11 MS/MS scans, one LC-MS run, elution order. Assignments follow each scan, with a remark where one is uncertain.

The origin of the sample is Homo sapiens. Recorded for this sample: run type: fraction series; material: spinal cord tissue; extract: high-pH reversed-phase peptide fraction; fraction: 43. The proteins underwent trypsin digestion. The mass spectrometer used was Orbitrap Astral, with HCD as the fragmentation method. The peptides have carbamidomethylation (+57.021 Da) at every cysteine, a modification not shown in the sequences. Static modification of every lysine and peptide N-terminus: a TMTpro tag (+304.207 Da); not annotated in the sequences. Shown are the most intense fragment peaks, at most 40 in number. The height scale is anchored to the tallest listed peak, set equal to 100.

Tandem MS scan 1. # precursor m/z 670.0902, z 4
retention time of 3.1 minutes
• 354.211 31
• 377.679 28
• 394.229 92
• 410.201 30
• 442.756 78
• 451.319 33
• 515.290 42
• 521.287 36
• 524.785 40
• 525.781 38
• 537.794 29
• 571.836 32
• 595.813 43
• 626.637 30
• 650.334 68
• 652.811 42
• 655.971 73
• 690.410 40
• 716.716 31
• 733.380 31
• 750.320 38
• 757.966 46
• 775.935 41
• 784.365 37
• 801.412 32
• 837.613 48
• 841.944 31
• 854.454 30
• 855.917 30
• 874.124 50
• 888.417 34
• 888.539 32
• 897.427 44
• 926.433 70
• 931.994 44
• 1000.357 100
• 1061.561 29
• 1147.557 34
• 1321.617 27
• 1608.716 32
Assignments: y6 at 690.410, y7++ +P at 394.229, y8++ +P at 442.756, b2 +SE at 521.287, b3 +E at 650.334, b10++ at 784.365, y16-NH3++ at 931.994, b12-NH3++ at 888.417
Peptide: SEEM(ox)EEENRIPQPPPIAHPR with an M+1 precursor
ID confidence: 75%
Other possibilities: none of these, 25%

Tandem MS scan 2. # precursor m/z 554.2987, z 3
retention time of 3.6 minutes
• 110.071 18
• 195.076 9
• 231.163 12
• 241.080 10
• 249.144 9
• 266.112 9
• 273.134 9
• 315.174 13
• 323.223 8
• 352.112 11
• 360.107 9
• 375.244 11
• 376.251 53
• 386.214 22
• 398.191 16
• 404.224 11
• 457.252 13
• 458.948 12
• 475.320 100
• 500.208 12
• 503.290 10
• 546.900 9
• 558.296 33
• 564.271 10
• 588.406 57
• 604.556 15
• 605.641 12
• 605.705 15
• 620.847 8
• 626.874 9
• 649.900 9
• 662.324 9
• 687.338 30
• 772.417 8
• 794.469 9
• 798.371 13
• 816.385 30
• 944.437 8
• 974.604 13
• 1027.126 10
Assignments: y3 +AS(-h2o)R at 315.174, y4 +A at 386.214, y5 +A at 457.252, y6 +T at 558.296, y7 +E at 687.338, y8 +E at 816.385, y9 +Q at 944.437, b1 +A at 376.251, b2 +V at 475.320, b3 +L at 588.406, y8-H2O at 798.371
Peptide: AVLEQEETAAAS(-h2o)R
ID confidence: 85%
Other possibilities: none of these, 15%
Modified residues: dehydration on S12
Protein: Band 4.1-like protein 3 (EPB41L3, Q9Y2J2)
Position in protein: 912-924

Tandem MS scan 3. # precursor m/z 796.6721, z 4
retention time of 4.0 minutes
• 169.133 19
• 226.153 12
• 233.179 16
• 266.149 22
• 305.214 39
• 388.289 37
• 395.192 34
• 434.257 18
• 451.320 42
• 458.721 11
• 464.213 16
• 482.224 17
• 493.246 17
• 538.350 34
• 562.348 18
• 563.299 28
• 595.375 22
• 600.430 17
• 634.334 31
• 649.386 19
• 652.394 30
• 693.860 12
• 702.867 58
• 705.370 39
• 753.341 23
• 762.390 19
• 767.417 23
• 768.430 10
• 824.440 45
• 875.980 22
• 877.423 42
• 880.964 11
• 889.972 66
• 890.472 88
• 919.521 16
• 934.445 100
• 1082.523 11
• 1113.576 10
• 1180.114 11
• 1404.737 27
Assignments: y1 +K at 451.320, y2 +S at 538.350, y3 +G at 595.375, y4 +G at 652.394, y5 +N(deam) at 767.417, y6 +G at 824.440, y12 at 1404.737, y12++ at 702.867, b1 +E at 434.257, b2 +E at 563.299, b3 +A at 634.334, b4 +A at 705.370, b5 +G at 762.390, b6 +D at 877.423, b7 +G at 934.445, b12++ at 889.972, b18++ at 1180.114, y12-H2O++ at 693.860, b12-H2O++ at 880.964, internal PPA at 266.149, internal PPAE at 395.192, internal PPAES at 482.224, internal EK at 562.348, internal SEK at 649.386, tag ion at 305.214, b12++ iso1 at 890.472
Peptide: EEAAGDGPVSEKPPAESVGN(deam)GGSK with an M+1 precursor
ID confidence: 90%
Modified residues: deamidation on N20
Protein: OTU domain-containing protein 7B (OTUD7B, Q6GQQ9)
Position in protein: 564-587

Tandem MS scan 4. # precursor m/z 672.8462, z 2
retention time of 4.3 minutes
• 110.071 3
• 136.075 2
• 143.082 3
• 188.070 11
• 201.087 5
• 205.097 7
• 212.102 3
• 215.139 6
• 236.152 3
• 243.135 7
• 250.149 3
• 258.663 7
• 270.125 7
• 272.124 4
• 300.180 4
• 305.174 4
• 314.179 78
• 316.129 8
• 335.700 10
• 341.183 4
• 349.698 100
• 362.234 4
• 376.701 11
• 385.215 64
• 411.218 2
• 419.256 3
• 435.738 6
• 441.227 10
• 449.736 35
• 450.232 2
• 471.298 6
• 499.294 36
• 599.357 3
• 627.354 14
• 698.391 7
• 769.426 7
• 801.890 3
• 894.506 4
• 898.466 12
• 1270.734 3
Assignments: y1 +W at 205.097, b1 +G at 362.234, b2 +H at 499.294, b3 +Q at 627.354, b4 +A at 698.391, b4++ at 349.698, b5 +A at 769.426, b5++ at 385.215, b6 +E at 898.466, b6++ at 449.736, y2-H2O at 316.129, b4-NH3++ at 341.183, b5-NH3++ at 376.701, b6-NH3++ at 441.227, a2 at 471.298, a3 at 599.357, internal AA at 143.082, internal AE at 201.087, internal EI-CO at 215.139, internal EI at 243.135, internal AAE at 272.124, imm H at 110.071
Peptide: GHQAAEIEW
ID confidence: 99%
Modified residues: only the fixed ones
Protein: Ermin (ERMN, Q8TAM6)
Position in protein: 151-159

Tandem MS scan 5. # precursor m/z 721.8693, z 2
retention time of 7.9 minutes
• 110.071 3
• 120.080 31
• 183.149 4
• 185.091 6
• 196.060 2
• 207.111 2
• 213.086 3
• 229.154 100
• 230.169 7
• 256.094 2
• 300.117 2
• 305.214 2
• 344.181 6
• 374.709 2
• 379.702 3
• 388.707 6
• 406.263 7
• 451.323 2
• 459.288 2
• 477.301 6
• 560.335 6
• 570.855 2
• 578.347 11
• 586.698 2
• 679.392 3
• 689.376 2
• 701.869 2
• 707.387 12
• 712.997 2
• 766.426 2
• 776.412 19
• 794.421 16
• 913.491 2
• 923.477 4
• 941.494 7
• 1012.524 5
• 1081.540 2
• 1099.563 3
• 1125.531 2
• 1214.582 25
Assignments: y2 +PI at 229.154, y3 +D at 344.181, b1 +T at 406.263, b2 +A at 477.301, b3 +T at 578.347, b4 +E at 707.387, b5 +S at 794.421, b6 +F at 941.494, b7 +A at 1012.524, b8 +S at 1099.563, b9 +D at 1214.582, b2-H2O at 459.288, b3-H2O at 560.335, b4-H2O at 689.376, b5-H2O at 776.412, b6-H2O at 923.477, b8-H2O at 1081.540, a4 at 679.392, a5 at 766.426, a6 at 913.491, internal DP-CO at 185.091, internal DP at 213.086, internal SDP at 300.117, imm F at 120.080, tag ion at 305.214
Peptide: TATESFASDPI
ID confidence: 99%
Modified residues: only the fixed ones
Protein: Pyruvate kinase PKM (PKM, P14618)
Position in protein: 93-103

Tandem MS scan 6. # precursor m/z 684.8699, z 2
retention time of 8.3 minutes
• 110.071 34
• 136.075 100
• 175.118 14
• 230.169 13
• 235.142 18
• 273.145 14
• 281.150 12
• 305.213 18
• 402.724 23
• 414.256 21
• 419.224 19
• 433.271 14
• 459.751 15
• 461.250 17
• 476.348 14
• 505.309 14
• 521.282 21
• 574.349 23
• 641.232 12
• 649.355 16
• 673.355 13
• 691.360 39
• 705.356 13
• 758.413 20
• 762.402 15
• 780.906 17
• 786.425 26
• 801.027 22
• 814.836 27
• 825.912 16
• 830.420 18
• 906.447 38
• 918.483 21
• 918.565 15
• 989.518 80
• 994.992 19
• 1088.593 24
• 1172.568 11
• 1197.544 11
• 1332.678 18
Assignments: y2 +YV at 281.150, b1 +Q at 433.271, b3 +EE at 691.360, b6 +LGG at 918.483, b7 +A at 989.518, b8 +V at 1088.593, b3-H2O at 673.355, b4-H2O at 786.425, imm Y at 136.075, tag ion at 305.213
Peptide: QEELGGAVYV
ID confidence: 99%
Modified residues: only the fixed ones
Protein: Integrin alpha-7 (ITGA7, Q13683)
Position in protein: 392-401

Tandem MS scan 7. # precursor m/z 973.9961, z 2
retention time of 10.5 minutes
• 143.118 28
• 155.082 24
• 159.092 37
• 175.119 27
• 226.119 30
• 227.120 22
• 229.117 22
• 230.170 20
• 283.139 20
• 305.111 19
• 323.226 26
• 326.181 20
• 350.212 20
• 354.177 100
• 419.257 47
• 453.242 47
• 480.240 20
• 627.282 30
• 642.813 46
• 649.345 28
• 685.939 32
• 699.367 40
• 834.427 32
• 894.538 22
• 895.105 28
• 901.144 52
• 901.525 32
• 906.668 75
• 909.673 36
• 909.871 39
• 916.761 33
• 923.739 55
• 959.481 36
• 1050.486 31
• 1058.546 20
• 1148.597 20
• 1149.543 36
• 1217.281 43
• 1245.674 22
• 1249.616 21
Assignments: y8 at 699.367, b1 +N at 419.257, b7 at 1050.486, b8 +V at 1149.543, y2-H2O at 229.117
Peptide: NAIDDGCVVPGAGAVEV
ID confidence: 60%
Other possibilities: none of these, 40%

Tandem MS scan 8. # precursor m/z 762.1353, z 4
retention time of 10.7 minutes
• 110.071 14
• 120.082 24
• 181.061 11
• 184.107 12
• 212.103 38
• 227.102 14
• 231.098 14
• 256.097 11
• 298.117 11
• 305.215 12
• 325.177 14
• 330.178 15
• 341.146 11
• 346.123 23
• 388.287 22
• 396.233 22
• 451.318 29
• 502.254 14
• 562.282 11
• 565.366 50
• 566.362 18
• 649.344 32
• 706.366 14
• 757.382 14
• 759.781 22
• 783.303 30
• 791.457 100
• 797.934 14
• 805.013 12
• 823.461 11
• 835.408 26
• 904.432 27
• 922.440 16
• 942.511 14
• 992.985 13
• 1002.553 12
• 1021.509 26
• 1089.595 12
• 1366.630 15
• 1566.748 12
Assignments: y1 +K at 451.318, y2 +N at 565.366, y4 +PE at 791.457, y4++ at 396.233, y6 +PN at 1002.553, y7 +S at 1089.595, b3 +SQE at 649.344, b4 +G at 706.366, b5 +E at 835.408, b6 +S at 922.440, b7 +V at 1021.509, b10 +TED at 1366.630, b12 +IS at 1566.748, b6-H2O at 904.432, parent-H2O++++ at 757.382, internal PN-CO at 184.107, internal PN at 212.103, internal PE at 227.102, internal TE at 231.098, internal NPE at 341.146, internal TED at 346.123, imm F at 120.082, tag ion at 305.215
Peptide: SQEGESVTEDISFLESPNPENK with an M+1 precursor
ID confidence: 99%
Modified residues: only the fixed ones
Protein: Protein sel-1 homolog 1 (SEL1L, Q9UBV2)
Position in protein: 81-102

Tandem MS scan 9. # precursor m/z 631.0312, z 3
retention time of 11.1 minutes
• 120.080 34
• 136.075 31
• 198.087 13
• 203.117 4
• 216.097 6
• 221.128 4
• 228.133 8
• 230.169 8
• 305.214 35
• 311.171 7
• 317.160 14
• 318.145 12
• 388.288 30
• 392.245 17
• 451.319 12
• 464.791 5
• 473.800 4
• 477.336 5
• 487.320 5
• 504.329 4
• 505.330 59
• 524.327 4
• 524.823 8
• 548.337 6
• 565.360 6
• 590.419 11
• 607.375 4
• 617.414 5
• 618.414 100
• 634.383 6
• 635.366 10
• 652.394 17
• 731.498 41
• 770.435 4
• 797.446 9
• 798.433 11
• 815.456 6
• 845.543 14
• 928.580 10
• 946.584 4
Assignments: -
Peptide: no peptide assigned

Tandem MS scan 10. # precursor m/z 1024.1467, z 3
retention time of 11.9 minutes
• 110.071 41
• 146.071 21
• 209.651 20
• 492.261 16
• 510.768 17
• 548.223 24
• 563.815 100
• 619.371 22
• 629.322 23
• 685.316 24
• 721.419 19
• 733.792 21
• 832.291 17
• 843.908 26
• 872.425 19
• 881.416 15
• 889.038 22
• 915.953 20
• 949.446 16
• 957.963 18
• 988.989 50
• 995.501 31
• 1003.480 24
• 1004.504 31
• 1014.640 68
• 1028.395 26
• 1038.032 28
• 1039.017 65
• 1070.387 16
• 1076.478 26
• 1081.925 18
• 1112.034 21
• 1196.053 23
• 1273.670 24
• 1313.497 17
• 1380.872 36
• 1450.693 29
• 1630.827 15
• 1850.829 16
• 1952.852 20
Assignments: y5 at 548.223, b4 at 619.371, b13 at 1450.693, b15++ +VH at 843.908, b16++ +G at 872.425, b20++ at 1112.034, b22-H2O++ at 1196.053, imm H at 110.071
Peptide: GIGSPSTDASASDVHGNFAFEGIGDEDL with an M+1 precursor
ID confidence: 60%
Other possibilities: none of these, 40%

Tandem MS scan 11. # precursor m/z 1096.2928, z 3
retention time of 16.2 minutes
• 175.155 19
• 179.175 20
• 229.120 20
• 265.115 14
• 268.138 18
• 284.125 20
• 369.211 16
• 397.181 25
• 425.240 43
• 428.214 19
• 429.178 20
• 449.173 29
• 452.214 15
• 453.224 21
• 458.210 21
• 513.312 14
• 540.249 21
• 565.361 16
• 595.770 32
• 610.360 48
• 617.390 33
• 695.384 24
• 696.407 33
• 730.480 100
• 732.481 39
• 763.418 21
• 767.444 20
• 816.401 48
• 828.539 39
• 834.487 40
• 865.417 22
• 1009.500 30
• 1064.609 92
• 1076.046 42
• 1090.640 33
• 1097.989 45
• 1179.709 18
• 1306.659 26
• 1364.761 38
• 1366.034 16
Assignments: y2 +NK at 565.361, y3 +M at 696.407, y4 +A at 767.444, y7 +PIS at 1064.609, b4 at 617.390, b5 +L at 730.480, internal PISA at 369.211, internal PVLD at 425.240, internal DLAQ at 428.214
Peptide: AAAVLPVLDLAQRQN(deam)GWLPISAMNK with an M+1 precursor
ID confidence: 60%
Other possibilities: none of these, 40%